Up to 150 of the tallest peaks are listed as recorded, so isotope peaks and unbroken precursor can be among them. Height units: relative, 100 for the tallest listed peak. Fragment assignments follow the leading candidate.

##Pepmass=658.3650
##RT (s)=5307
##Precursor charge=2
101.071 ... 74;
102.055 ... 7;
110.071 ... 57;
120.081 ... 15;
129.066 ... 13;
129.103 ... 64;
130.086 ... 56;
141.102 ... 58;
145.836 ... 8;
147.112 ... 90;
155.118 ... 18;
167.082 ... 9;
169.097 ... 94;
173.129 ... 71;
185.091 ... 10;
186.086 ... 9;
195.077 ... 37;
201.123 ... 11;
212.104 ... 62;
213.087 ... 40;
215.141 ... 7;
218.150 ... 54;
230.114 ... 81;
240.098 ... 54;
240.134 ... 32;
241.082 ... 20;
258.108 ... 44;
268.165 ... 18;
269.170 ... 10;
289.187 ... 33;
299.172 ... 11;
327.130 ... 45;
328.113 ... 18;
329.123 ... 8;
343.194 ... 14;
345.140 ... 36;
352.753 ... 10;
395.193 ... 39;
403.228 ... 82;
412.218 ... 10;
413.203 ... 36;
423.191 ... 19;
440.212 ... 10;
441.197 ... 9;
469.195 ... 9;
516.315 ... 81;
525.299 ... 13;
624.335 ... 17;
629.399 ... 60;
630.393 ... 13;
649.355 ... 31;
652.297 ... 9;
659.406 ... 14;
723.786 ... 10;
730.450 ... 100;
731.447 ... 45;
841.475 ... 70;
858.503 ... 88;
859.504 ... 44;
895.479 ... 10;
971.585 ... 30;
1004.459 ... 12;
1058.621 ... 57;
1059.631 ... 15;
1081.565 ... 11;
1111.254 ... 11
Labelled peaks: 730.450 y7 | 147.112 y1 | 858.503 y8 | 403.228 y4 | 230.114 a2 | 516.315 y5 | 101.071 a1 | 841.475 y8-17 | 129.103 y1-18 | 629.399 y6 | 1058.621 y10 | 130.086 y1-17 | 218.150 y2 | 240.098 b2-18 | 731.447 y7 iso1 | 327.130 b3-18 | 859.504 y8 iso1 | 258.108 b2 | 345.140 b3 | 289.187 y3 | 649.355 p-18(2+) | 971.585 y9 | 241.082 b2-17 | 328.113 b3-17 | 1059.631 y10 iso1 | 299.172 int(LNA) | 201.123 y2-17 | 440.212 b4-18 | 895.479 b8-18 | 186.086 int(NA) | 441.197 b4-17 | 102.055 Imm-E | 215.141 int(TI)
Leading candidate: QESIQTILNAAK
Match confidence: very strong, 99%
Modified residues: none
Precursor mass error: +0.8 ppm
Intensity explained: 64%
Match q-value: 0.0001
From protein: Ribosomal protein uS12 methylthiotransferase RimO (rimO, O25434)
Position in protein: 58-69
Observed mass: 1314.715 Da
Stretches of unproven order: Q1-E2

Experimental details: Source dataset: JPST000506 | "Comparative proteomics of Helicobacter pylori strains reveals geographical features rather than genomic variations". Sample conditions: organism: Helicobacter pylori. Proteins were proteolysed with trypsin.